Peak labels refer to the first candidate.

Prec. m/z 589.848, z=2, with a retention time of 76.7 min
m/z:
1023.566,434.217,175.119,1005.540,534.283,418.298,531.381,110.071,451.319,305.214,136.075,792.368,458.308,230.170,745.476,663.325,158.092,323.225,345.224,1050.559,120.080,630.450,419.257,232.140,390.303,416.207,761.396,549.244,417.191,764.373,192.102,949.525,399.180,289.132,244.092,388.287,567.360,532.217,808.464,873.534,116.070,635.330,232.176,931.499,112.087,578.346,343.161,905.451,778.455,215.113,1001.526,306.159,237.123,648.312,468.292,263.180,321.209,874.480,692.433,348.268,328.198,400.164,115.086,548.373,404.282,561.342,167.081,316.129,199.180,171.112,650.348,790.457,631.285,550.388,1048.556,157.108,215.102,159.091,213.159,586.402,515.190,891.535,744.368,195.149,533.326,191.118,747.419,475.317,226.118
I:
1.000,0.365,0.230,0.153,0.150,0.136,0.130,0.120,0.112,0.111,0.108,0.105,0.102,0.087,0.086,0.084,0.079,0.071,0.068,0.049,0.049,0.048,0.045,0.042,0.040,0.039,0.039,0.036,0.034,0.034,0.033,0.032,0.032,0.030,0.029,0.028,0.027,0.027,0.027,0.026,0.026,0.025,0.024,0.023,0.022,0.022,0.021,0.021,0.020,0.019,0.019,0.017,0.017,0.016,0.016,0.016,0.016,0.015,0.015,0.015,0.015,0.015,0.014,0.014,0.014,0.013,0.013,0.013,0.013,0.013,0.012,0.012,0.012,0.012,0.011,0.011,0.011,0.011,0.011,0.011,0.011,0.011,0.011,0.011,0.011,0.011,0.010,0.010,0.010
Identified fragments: 112.087 is imm R-NH3, 157.108 is y1-H2O, 158.092 is y1-NH3, 175.119 is y1, 289.132 is y2-NH3, 305.214 is intact tag, 306.159 is y2, 343.161 is internal-VDQ, 390.303 is a1, 416.207 is y3-H2O, 417.191 is y3-NH3, 418.298 is b1, 434.217 is y3, 531.381 is b2, 532.217 is y4-NH3, 549.244 is y4, 630.450 is b3, 631.285 is y5-NH3, 648.312 is y5, 744.368 is y6-NH3, 745.476 is b4, 761.396 is y6, 873.534 is b5
Top candidate: (+304.21)-LLVDQMR
Match probability: 99%
Competing matches: none in contention
Chemical formula: C45[13C]7H92N12[15N]2O14S
Monoisotopic mass: 1177.6814 Da
Intensity explained: 33%
Bonds covered: 6 of 6
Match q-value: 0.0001
Protein: Integrator complex subunit 8 (Ints8, Q80V86)
Location: 476-482
Species: Mus musculus
Precursor neutral mass: 1177.681 Da
Residues whose order the peaks leave open: none

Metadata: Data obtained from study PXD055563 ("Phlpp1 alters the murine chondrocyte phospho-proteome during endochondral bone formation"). Sample species: Mus musculus. Cleavage enzyme: trypsin. The data come from Orbitrap Fusion Lumos.